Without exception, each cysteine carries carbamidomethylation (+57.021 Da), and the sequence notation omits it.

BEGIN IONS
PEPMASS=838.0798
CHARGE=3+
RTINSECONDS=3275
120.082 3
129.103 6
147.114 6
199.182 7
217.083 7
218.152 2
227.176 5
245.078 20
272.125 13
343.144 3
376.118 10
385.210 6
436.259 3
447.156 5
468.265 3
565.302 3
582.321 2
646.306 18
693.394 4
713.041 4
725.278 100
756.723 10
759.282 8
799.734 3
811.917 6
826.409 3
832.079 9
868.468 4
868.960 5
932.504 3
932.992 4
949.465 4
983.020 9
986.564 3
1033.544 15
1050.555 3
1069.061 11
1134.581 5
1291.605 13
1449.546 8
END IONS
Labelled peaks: 147.11 = y1 +K; 218.15 = y2 +A; 436.26 = y4 +AF; 565.30 = y5 +E; 693.39 = y6 +K; 468.27 = y8(2+) +EL; 1050.56 = y9 +D; 582.32 = y10(2+) +L; 811.92 = y14(2+); 868.47 = y15(2+) +I; 932.50 = y16(2+) +Q; 983.02 = y17(2+) +T; 1033.54 = y18(2+) +T; 1069.06 = y19(2+) +A; 713.04 = y19(3+); 1134.58 = y20(2+) +M; 756.72 = y20(3+); 799.73 = y21(3+) +E; 245.08 = b2 +DE; 376.12 = b3 +M; 447.16 = b4 +A; 129.10 = y1-H2O; 217.08 = a2; 832.08 = precursor-H2O(3+); 120.08 = immonium F
Possible sequences:
1. DEMATTQISKDELDELKEAFAK, 99%
PTMs: none
Molecular formula: C107H174N26O41S
Theoretical neutral mass: 2511.2051 Da
Share of listed intensity explained: 44%
Bonds covered: 16 of 21
Source protein: Plastin-3 (PLS3, P13797)
Protein positions: 2-23
Neutral mass: 2511.218 Da
Order taken from the database: S9-E12, E15-L16, A19-F20

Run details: The origin of the sample is Homo sapiens. The protease here was trypsin. The experiment used HCD for fragmentation.